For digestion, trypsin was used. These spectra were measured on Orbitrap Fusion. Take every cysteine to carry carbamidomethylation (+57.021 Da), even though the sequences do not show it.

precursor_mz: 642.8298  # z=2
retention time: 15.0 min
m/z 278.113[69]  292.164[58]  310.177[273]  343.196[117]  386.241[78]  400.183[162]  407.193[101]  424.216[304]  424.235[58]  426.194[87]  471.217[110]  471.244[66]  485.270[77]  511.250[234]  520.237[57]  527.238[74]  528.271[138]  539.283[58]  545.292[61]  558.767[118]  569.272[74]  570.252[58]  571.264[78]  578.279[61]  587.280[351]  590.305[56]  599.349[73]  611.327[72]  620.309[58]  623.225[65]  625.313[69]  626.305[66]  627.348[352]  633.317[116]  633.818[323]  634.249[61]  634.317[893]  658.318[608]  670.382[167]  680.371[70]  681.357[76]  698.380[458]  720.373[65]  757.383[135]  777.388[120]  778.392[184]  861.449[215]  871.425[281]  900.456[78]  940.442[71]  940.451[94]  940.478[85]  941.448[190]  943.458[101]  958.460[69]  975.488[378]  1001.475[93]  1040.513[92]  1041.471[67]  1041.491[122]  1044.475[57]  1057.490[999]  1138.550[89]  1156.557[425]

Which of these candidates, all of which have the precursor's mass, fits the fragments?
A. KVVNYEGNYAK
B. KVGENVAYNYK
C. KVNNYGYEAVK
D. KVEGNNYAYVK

Answer: B, KVGENVAYNYK.

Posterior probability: 0.99
Annotation:
mz,ion
310.177,y2
424.216,y3
587.280,y4
658.318,y5
757.383,y6
871.425,y7
1057.490,y9
1156.557,y10
528.271,b5
627.348,b6
698.380,b7
861.449,b8
975.488,b9
1138.550,b10
292.164,y2-H2O
407.193,y3-NH3
569.272,y4-H2O
570.252,y4-NH3
520.237,y9-H2O++
511.250,b5-NH3
680.371,b7-H2O
681.357,b7-NH3
958.460,b9-NH3
599.349,a6
670.382,a7
633.818,precursor-H2O++
634.317,precursor-NH3++
278.113,int YN
400.183,int VGEN